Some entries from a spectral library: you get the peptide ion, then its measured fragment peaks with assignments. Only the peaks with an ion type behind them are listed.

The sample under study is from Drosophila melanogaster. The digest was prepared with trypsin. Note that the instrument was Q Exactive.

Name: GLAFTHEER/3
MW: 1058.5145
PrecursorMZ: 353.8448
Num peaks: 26
74.0607 5 immonium T
84.0449 7 immonium E-H2O
86.0969 100 immonium L/I
102.0554 5 immonium E
110.0714 18 immonium H
112.0871 4 immonium R-NH3
120.0809 32 immonium F
143.1179 42 a2
157.1334 3 internal LA-CO
158.0928 2 y1-NH3
171.1128 9 b2
175.1190 12 y1
185.1293 2 internal LA
191.1179 14 internal AF-CO
219.1128 6 internal AF
239.1127 3 internal TH
285.6348 15 y4²⁺
304.1582 3 y2
327.1563 2 y5-H2O²⁺
336.1578 12 y5²⁺
409.6936 7 y6²⁺
433.2038 8 y3
436.2083 3 y7-H2O²⁺
445.2112 8 y7²⁺
570.2642 9 y4
671.3126 11 y5
Reliability: very high

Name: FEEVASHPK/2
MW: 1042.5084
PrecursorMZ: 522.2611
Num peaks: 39
84.0448 3 immonium E-H2O
84.0811 4 immonium K-NH3
102.0552 7 immonium E
110.0714 11 immonium H
120.0808 100 immonium F
129.1022 8 y1-H2O
130.0863 1 y1-NH3
147.1127 3 y1
197.1030 1 internal SH-CO
201.1229 3 internal EV-CO
225.0979 2 internal SH
226.1545 4 y2-H2O
229.1179 2 internal EV
235.1186 3 internal HP
241.0812 2 internal EE-H2O
244.1652 24 y2
249.1228 69 a2
259.0915 5 internal EE
270.1502 1 y5²⁺
277.1178 49 b2
296.1355 7 internal ASH
340.1494 2 internal EEV-H2O
358.1604 2 internal EEV
363.2128 2 y3-H2O
375.2004 6 y7-H2O²⁺
378.1625 1 a3
381.2235 5 y3
395.2017 6 internal VASH
406.1598 14 b3
439.7208 5 y8-H2O²⁺
448.7261 1 y8²⁺
468.2566 10 y4
505.2295 2 b4
539.2928 31 y5
638.3615 22 y6
749.3923 7 y7-H2O
767.4036 44 y7
878.4330 4 y8-H2O
896.4469 12 y8
Reliability: very high

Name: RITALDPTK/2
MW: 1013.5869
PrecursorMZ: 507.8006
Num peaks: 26
74.0605 2 immonium T
84.0813 10 immonium K-NH3
86.0968 10 immonium L/I
88.0395 2 immonium D
101.1078 1 immonium K
129.1023 18 y1-H2O
130.0861 11 y1-NH3
147.1127 28 y1
171.1127 6 internal PT-CO
181.0968 1 internal PT-H2O
199.1075 9 internal PT
230.1490 5 y2-H2O
248.1603 14 y2
327.2019 8 y3-H2O
345.2128 61 y3
442.2769 2 b4
460.2382 2 y4
498.7984 3 parent-H2O²⁺
527.3665 2 a5
555.3614 6 b5
653.3622 8 b6-NH3
670.3876 100 b6
767.4378 2 b7
840.4944 3 a8
850.4761 2 b8-H2O
868.4890 6 b8
Reliability: very high

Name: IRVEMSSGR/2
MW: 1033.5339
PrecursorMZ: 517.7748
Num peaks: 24
72.0812 24 immonium V
84.0448 10 immonium E-H2O
86.0968 79 immonium L/I
102.0550 11 immonium E
104.0528 4 immonium M
112.0867 16 immonium R-NH3
158.0921 16 y1-NH3
175.1186 100 y1
215.1140 11 y2-NH3
253.1648 33 b2-NH3
270.1920 12 b2
352.2360 7 b3-NH3
406.2051 8 y4
452.7182 8 y8-NH3²⁺
461.2301 8 y8²⁺
498.3034 10 b4
508.7687 20 parent-H2O²⁺
509.2621 26 parent-NH3²⁺
537.2449 15 y5
666.2850 12 y6
716.3729 5 b6
765.3557 44 y7
860.4281 14 b8
904.4261 9 y8-NH3
Reliability: very high

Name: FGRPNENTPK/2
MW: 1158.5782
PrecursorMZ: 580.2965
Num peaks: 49
84.0812 16 immonium K-NH3
87.0556 3 immonium N
101.1076 5 immonium K
102.0550 2 immonium E
112.0869 2 immonium R-NH3
120.0808 16 immonium F
129.1021 20 y1-H2O
130.0860 3 y1-NH3
147.1126 16 y1
171.1124 3 internal TP-CO
177.1017 1 a2
181.0972 1 internal TP-H2O
199.1075 1 internal TP
205.0970 2 b2
212.1022 1 internal PN
214.1308 1 internal GR
226.1545 24 y2-H2O
227.1376 2 y2-NH3
244.1652 100 y2
333.2018 2 a3
342.6595 1 b6-NH3²⁺
344.1695 4 b3-NH3
345.2128 6 y3
361.1974 15 b3
399.6814 2 b7-NH3²⁺
400.2002 1 y7²⁺
408.1933 8 b7²⁺
441.2473 2 y4-H2O
449.7144 2 b8-H2O²⁺
450.2048 3 b8-NH3²⁺
455.1846 1 internal PNEN
458.7162 7 b8²⁺
469.7402 2 y8-NH3²⁺
498.2390 2 b9-H2O²⁺
498.7308 1 b9-NH3²⁺
506.7577 2 y9²⁺
556.2385 1 internal PNENT
571.2908 31 parent-H2O²⁺
673.3387 5 a6
701.3348 13 b6
781.3788 2 y7-H2O
782.3710 1 y7-NH3
787.3829 2 a7
798.3579 1 b7-NH3
799.3941 11 y7
815.3780 21 b7
888.4308 40 a8
898.4175 13 b8-H2O
916.4257 43 b8
Reliability: very high